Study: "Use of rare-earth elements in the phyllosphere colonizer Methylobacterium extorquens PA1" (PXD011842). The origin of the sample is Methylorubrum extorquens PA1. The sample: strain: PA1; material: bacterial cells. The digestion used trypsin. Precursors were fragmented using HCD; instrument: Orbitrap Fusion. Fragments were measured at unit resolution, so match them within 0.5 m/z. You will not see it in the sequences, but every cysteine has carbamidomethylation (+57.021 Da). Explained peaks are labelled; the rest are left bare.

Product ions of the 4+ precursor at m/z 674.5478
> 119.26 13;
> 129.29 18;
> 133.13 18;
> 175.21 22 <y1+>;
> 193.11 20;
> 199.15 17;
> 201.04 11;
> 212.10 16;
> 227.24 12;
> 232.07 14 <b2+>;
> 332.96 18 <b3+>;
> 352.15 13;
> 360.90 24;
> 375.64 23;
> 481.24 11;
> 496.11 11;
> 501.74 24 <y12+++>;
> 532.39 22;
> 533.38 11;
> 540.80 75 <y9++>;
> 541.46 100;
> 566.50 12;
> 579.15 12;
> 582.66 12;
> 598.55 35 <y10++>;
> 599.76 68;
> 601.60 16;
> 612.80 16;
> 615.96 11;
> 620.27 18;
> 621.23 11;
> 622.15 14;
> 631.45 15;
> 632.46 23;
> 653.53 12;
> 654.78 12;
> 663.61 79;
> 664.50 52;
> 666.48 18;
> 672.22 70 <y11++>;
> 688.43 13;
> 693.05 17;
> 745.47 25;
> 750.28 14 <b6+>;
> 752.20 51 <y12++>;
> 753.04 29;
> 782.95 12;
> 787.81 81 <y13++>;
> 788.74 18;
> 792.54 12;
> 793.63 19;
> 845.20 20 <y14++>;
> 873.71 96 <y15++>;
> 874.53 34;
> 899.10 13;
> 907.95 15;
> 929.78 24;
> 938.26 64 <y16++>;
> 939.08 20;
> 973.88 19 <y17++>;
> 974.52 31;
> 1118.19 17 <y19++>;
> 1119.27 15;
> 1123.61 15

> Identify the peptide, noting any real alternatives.
- ACTQCEAEGDACFDPERNPALKR (99%)